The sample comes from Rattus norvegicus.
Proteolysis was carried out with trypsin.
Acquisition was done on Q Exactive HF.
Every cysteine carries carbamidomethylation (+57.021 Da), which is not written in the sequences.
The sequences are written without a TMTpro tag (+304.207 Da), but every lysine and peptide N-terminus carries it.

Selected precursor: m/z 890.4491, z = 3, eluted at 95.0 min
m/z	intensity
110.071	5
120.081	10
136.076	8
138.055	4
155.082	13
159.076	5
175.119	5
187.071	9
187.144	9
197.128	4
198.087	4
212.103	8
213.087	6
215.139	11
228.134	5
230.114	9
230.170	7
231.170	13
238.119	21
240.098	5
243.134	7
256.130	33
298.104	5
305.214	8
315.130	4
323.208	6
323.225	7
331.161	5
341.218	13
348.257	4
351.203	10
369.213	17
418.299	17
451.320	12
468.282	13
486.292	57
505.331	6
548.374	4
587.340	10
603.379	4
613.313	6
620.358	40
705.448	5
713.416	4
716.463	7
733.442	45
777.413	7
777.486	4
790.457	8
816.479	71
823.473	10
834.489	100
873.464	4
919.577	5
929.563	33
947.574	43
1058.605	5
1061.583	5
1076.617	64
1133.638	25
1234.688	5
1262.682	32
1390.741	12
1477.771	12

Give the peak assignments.
231.17: y2 +LV, 486.29: y5 +PGT, 587.34: y6 +T, 418.30: b1 +L, 505.33: b2 +S, 620.36: b3 +D, 733.44: b4 +L, 834.49: b5 +T, 947.57: b6 +L, 1076.62: b7 +E, 1133.64: b8 +G, 1262.68: b9 +E, 1390.74: b10 +Q, 1477.77: b11 +S, 468.28: y5-H2O, 816.48: b5-H2O, 929.56: b6-H2O, 1058.61: b7-H2O, 705.45: a4, 919.58: a6, 1234.69: a9, 155.08: internal-PG, 159.08: internal-GT, 187.07: internal-EG, 187.14: internal-LT-CO, 197.13: internal-LT-H2O, 212.10: internal-TQ-H2O, 215.14: internal-LT, 230.11: internal-TQ, 238.12: internal-TPG-H2O, 243.13: internal-LE, 256.13: internal-TPG, 315.13: internal-GEQ, 331.16: internal-TQT, 369.21: internal-PGTL, 305.21: intact tag

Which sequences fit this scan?
LSDLTLEGEQSSSSDTQTPGTLV (prob. 99%)